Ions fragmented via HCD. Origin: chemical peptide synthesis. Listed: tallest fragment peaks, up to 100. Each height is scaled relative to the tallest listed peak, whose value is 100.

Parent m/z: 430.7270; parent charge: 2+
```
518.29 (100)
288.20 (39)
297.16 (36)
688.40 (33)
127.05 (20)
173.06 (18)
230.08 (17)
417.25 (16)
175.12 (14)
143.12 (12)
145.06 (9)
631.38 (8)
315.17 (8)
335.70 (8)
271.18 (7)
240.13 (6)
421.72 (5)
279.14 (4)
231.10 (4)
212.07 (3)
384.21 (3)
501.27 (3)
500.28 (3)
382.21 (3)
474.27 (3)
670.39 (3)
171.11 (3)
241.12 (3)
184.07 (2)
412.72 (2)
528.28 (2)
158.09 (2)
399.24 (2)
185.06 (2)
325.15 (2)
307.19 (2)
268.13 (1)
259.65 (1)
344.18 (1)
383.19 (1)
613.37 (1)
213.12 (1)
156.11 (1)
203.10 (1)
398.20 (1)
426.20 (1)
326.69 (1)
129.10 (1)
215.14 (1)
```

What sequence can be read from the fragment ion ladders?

From precursor m/z 430.7270 and charge 2+, the neutral mass comes to 859.439 Da.

The y series goes from the C-terminus, and its starting value is water plus a proton (19.018):
y1 175.12: +156.10 = R
y2 288.20: +113.08 = L/I
y3 417.25: +129.05 = E
y4 518.29: +101.04 = T
y5 631.38: +113.09 = L/I
y6 688.40: +57.02 = G
The gap from the last y ion to the whole peptide (MH+) is 172.05, which corresponds to possibly D + G

b series, N-terminal residue first, counted from a proton (1.007):
b2 173.06: +172.05 = possibly D + G
b3 230.08: +57.02 = G

Sequence with mass gaps: [172.05 Da]GLTELR. Any L could be I.

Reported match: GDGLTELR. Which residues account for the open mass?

Gap 172.05 -> GD (172.048)
Calculated mass 859.440 Da; observed 859.439 Da.

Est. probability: 99%
Matched peaks: internal GL-28 = 143.12; a2 = 145.06; y1-17 = 158.09; internal GL = 171.11; b2 = 173.06; y1 = 175.12; internal TE-28 = 203.10; b3-18 = 212.07; internal LT = 215.14; b3 = 230.08; internal TE = 231.10; y4^2 = 259.65; y2-17 = 271.18; y2 = 288.20; y5-18^2 = 307.19; b4-18 = 325.15; y6-18^2 = 335.70; internal LTE = 344.18; y3-18 = 399.24; y3 = 417.25; precursor-18^2 = 421.72; b5-18 = 426.20; y4-18 = 500.28; y4-17 = 501.27; y4 = 518.29; y5-18 = 613.37; y5 = 631.38; y6-18 = 670.39; y6 = 688.40